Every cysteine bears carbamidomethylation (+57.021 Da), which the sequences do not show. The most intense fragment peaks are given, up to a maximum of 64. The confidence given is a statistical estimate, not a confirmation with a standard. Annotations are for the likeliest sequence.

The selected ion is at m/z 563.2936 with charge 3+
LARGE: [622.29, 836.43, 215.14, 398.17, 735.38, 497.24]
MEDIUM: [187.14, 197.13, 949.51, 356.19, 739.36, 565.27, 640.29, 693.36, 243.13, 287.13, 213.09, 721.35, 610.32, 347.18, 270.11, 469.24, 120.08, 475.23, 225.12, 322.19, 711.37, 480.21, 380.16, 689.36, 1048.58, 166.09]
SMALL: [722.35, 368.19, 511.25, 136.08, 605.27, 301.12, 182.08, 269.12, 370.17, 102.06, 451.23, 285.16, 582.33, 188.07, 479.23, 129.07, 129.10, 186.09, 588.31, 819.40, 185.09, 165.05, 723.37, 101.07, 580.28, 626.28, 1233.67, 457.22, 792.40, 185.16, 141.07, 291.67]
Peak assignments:
* 166.09 = y(1)
* 322.19 = y(2)
* 451.23 = y(3)
* 565.27 = y(4)
* 622.29 = y(5)
* 735.38 = y(6)
* 368.19 = y(6)++
* 836.43 = y(7)
* 949.51 = y(8)
* 1048.58 = y(9)
* 1233.67 = y(11)
* 723.37 = y(13)++
* 243.13 = b(2)
* 640.29 = b(6)
* 739.36 = b(7)
* 605.27 = y(5)-NH3
* 819.40 = y(7)-NH3
* 225.12 = b(2)-H2O
* 721.35 = b(7)-H2O
* 102.06 = a(1)
* 215.14 = a(2)
* 711.37 = a(7)
* 185.09 = PD-CO internal
* 186.09 = GQ internal
* 213.09 = PD internal
* 270.11 = PDG internal
* 285.16 = GQV internal
* 301.12 = DGQ internal
* 398.17 = PDGQ internal
* 457.22 = GNER internal
* 497.24 = PDGQV internal
* 610.32 = PDGQVI internal
* 101.07 = Imm-Q
* 120.08 = Imm-F
Shortlist:
- ELPDGQVITIGNERF (confidence 99%)
Modified residues: none; Formula: C74H118N20O25; Theoretical neutral mass: 1686.8577 Da; Mass error: +0.8 ppm; Backbone bonds with an ion: 11 of 14; Observed mass: 1686.859 Da

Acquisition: In terms of species, the sample is from Homo sapiens. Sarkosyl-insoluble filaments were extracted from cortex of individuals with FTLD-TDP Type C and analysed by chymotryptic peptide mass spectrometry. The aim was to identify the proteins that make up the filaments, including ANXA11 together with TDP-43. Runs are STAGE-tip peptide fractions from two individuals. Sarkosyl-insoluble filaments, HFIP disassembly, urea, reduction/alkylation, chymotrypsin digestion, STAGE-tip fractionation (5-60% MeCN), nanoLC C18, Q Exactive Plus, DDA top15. Experimental condition: material: prefrontal cortex, sarkosyl-insoluble filament extract; clinical group: FTLD-TDP type C; extract: sarkosyl-insoluble, chymotrypsin digest; fraction: 3. For digestion, chymotrypsin was used. Fragmentation: HCD; instrument: Q Exactive Plus.